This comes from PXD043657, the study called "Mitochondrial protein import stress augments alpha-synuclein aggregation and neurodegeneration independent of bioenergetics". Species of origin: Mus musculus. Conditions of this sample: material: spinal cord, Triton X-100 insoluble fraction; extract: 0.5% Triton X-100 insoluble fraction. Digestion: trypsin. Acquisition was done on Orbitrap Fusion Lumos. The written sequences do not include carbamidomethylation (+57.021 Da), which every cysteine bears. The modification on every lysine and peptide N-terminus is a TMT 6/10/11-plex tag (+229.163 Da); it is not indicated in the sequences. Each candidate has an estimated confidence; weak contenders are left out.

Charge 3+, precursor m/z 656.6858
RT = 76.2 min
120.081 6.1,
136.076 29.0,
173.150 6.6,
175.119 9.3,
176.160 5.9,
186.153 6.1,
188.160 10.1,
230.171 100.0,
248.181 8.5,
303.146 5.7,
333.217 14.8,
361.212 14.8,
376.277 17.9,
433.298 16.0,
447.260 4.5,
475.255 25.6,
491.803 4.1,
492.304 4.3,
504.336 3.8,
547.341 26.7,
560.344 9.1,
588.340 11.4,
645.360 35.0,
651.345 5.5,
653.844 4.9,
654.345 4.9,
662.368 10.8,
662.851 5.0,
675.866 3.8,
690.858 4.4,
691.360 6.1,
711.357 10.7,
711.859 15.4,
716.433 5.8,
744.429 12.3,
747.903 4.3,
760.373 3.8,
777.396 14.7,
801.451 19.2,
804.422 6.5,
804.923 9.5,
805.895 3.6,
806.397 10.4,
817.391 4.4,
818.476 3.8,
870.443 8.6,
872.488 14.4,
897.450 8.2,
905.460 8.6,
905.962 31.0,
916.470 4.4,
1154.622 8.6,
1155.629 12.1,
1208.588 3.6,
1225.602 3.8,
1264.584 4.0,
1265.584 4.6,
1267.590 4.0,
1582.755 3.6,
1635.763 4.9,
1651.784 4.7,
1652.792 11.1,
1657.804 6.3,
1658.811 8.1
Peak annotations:
- imm. Y, 136.08
- intact tag, 230.17
- a1, 333.22
- b1, 361.21
- y1, 376.28
- y2, 433.30
- a2, 447.26
- b2, 475.26
- y3, 547.34
- a3, 560.34
- b3, 588.34
- b4, 645.36
- b10^2, 653.84
- b10^2 isotope, 654.35
- y4, 662.37
- y11^2, 690.86
- y11^2 isotope, 691.36
- b11^2, 711.36
- b11^2 isotope, 711.86
- a5, 716.43
- b5, 744.43
- y5-NH3, 760.37
- y5, 777.40
- b6, 801.45
- y13^2, 804.42
- y13^2 isotope, 804.92
- b7, 872.49
- y6-NH3, 916.47
Peptide call: MNLGVGAYRDDNGK
How sure: 0.99
Mods: only the fixed ones
Molecular formula: C78[13C]8H140N22[15N]2O26S
Calculated monoisotopic mass: 1967.0300 Da
Backbone bonds with an ion: 12 of 13
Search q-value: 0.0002
From protein: Aspartate aminotransferase, mitochondrial (Got2, P05202)
Protein's organism: Mus musculus
Observed mass: 1967.036 Da
Stretches of unproven order: Y8-R9